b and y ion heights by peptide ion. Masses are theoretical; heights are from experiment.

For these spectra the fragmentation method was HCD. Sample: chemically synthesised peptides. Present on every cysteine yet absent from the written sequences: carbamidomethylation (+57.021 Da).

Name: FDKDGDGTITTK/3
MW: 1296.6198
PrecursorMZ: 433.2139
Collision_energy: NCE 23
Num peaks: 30
147.113 16 y1
175.108 3 y3++
231.650 19 y4++
248.160 17 y2
253.616 7 b4++
263.103 13 b2
282.127 3 b5++
282.174 10 y5++
310.684 8 y6++
339.640 30 b6++
349.208 88 y3
368.151 9 b7++
368.198 3 y7++
391.198 5 b3
418.675 15 b8++
454.222 1 y9++
462.292 88 y4
506.225 5 b4
518.269 33 y10++
525.741 3 b10++
563.246 8 b5
563.340 15 y5
575.783 100 y11++
620.361 29 y6
678.273 12 b6
735.294 13 b7
792.410 6 y8
836.342 21 b8
907.437 8 y9
949.426 1 b9

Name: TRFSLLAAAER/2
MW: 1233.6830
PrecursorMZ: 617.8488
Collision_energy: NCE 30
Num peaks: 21
175.119 91 y1
258.156 27 b2
304.162 2 y2
375.199 3 y3
395.235 8 b7++
405.224 2 b3
430.753 10 b8++
446.236 12 y4
466.272 6 b9++
517.273 31 y5
567.325 15 y10++
605.341 7 b5
630.357 36 y6
718.425 13 b6
743.441 16 y7
789.462 22 b7
830.473 32 y8
860.499 26 b8
931.536 18 b9
977.541 100 y9
1060.579 64 b10

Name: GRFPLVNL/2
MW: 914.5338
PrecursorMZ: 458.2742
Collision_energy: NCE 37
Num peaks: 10
132.102 18 y1
214.130 19 b2
229.629 2 b4++
246.145 14 y2
361.198 47 b3
458.251 6 b4
555.350 1 y5
571.335 100 b5
670.404 27 b6
784.446 14 b7

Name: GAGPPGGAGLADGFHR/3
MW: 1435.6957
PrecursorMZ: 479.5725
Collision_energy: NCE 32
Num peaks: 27
129.066 13 b2
175.119 23 y1
186.087 7 b3
258.638 15 y4++
283.140 20 b4
312.178 14 y2
316.151 7 y5++
351.670 8 y6++
380.193 6 b5
436.722 6 y8++
437.214 15 b6
459.246 5 y3
494.236 7 b7
500.752 6 y10++
516.268 48 y4
529.262 15 y11++
577.789 100 y12++
626.315 26 y13++
631.295 43 y5
654.826 6 y14++
702.332 44 y6
815.416 7 y7
872.437 25 y8
943.474 5 y9
1000.496 15 y10
1057.517 21 y11
1154.570 16 y12

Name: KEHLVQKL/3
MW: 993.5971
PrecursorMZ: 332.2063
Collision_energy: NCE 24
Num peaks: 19
132.102 53 y1
198.106 15 b3++
244.166 10 y4++
254.648 8 b4++
258.145 20 b2
260.197 64 y2
300.708 23 y5++
304.182 11 b5++
368.211 22 b6++
369.237 14 y6++
388.255 71 y3
395.204 100 b3
432.259 10 b7++
433.758 75 y7++
487.324 96 y4
508.288 35 b4
600.408 22 y5
607.356 22 b5
735.415 17 b6

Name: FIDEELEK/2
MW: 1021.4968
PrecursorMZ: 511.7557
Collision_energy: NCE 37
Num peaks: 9
147.113 23 y1
261.160 11 b2
276.155 46 y2
376.187 4 b3
389.239 44 y3
518.282 22 y4
647.325 24 y5
762.352 100 y6
875.436 22 y7

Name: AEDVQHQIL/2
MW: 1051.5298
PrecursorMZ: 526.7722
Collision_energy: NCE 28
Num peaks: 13
132.102 76 y1
201.087 83 b2
245.186 16 y2
316.114 50 b3
404.683 22 b7++
461.225 29 b8++
510.303 27 y4
638.362 20 y5
680.300 12 b6
737.430 8 y6
808.358 100 b7
852.457 81 y7
921.442 45 b8

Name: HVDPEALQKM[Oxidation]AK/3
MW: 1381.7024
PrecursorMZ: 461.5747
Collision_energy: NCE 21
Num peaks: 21
147.113 4 y1
237.135 23 b2
247.144 37 y4++
311.173 4 y5++
325.151 8 b6++
352.162 38 b3
367.715 10 y6++
381.693 4 b7++
403.234 62 y7++
449.214 10 b4
493.280 17 y4
516.281 100 y9++
573.795 52 y10++
578.257 35 b5
618.806 8 b11++
621.339 23 y5
623.329 38 y11++
649.294 42 b6
734.423 12 y6
762.378 10 b7
805.460 4 y7

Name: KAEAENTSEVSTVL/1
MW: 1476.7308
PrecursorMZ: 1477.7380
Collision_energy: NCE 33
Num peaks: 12
200.139 4 b2
329.182 15 b3
400.219 17 b4
529.262 40 b5
643.305 29 b6
744.352 34 b7
831.384 33 b8
960.427 88 b9
1059.495 100 b10
1146.527 25 b11
1247.575 18 b12
1346.643 31 b13

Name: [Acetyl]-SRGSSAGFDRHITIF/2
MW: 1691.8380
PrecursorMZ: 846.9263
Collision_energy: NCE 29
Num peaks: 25
279.170 5 y2
286.151 24 b2
343.172 4 b3
430.204 2 b4
517.237 4 b5
532.249 19 b10++
588.274 4 b6
600.779 16 b11++
630.361 16 y5
645.295 3 b7
657.321 17 b12++
707.845 23 b13++
764.387 50 b14++
782.405 4 y14++
786.462 98 y6
792.363 6 b8
901.489 4 y7
907.390 100 b9
1048.557 2 y8
1063.492 12 b10
1105.579 8 y9
1176.616 6 y10
1263.648 3 y11
1350.680 3 y12
1407.702 17 y13

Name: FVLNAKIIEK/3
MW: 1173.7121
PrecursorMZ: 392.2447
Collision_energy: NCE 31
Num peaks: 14
147.113 30 y1
247.144 17 b2
276.155 23 y2
351.231 10 y6++
389.239 24 y3
408.253 43 y7++
464.795 100 y8++
502.324 30 y4
514.329 35 y9++
545.308 3 b5
630.419 20 y5
701.456 46 y6
815.499 63 y7
928.583 6 y8

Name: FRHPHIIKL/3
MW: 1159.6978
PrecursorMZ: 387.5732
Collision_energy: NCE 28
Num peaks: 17
132.102 43 y1
221.121 7 b3++
260.197 39 y2
304.177 38 b2
312.216 11 y5++
338.177 100 b5++
360.742 31 y6++
373.281 7 y3
394.719 76 b6++
441.236 54 b3
451.261 22 b7++
486.365 10 y4
515.309 16 b8++
623.424 9 y5
675.347 41 b5
788.431 18 b6
901.516 11 b7

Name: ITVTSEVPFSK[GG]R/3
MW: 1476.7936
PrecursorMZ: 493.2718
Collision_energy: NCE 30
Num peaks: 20
175.119 3 y1
215.139 10 b2
374.709 67 y5++
415.255 3 b4
417.257 2 y2
424.243 3 y6++
504.289 21 y3
532.280 1 y8++
582.804 2 y9++
631.330 6 b6
632.338 2 y10++
651.357 25 y4
652.348 6 b11++
682.862 1 y11++
730.398 3 b7
748.410 100 y5
847.478 6 y6
976.521 2 y7
1063.553 4 y8
1164.601 3 y9

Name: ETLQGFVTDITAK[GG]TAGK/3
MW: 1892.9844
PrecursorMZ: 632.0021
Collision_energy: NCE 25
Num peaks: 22
147.113 10 y1
204.134 7 y2
231.098 10 b2
345.201 4 y6++
376.219 11 y4
395.725 8 y7++
452.267 5 y8++
472.240 5 b4
509.780 4 y9++
560.304 18 y10++
609.838 22 y11++
618.357 15 y5
683.372 16 y12++
689.394 23 y6
711.883 100 y13++
775.912 30 y14++
790.442 42 y7
832.454 30 y15++
903.526 6 y8
991.473 7 b9
1018.553 9 y9
1119.600 19 y10